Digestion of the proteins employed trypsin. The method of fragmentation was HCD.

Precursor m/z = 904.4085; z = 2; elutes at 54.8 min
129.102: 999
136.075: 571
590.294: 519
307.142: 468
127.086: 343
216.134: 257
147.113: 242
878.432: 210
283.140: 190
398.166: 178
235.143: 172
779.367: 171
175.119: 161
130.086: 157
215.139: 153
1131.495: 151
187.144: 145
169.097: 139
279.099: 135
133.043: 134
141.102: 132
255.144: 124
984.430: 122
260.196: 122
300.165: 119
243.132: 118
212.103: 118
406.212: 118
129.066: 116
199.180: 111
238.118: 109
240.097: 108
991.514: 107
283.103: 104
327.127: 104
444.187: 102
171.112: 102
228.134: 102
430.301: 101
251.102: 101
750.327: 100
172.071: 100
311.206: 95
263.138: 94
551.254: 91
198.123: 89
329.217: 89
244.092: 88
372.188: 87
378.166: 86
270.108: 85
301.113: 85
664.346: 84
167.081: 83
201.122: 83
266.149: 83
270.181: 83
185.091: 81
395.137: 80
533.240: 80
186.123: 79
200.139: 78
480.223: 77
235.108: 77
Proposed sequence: (carb)-AGKDYVFSFC(cam)PSVC(cam)K (weak, 45%); or AGK(carb)DYVFSFC(cam)PSVC(cam)K (weak, 40%)
Same sequence; the site is what is uncertain.
Neutral mass: 1806.802 Da
Peak assignments under the best match:
y(1)-H2O	129.102
y(1)-NH3	130.086
immonium C(cam)	133.043
immonium Y	136.075
y(1)	147.113
b(2)	172.071
b(3)-NH3	283.140
b(3)	300.165
y(2)	307.142
internal DYV	378.166
internal SFC(cam)	395.137
b(4)-NH3	398.166
y(3)	406.212
internal C(cam)PSV	444.187
y(5)	590.294
y(6)	750.327
y(8)	984.430
y(9)	1131.495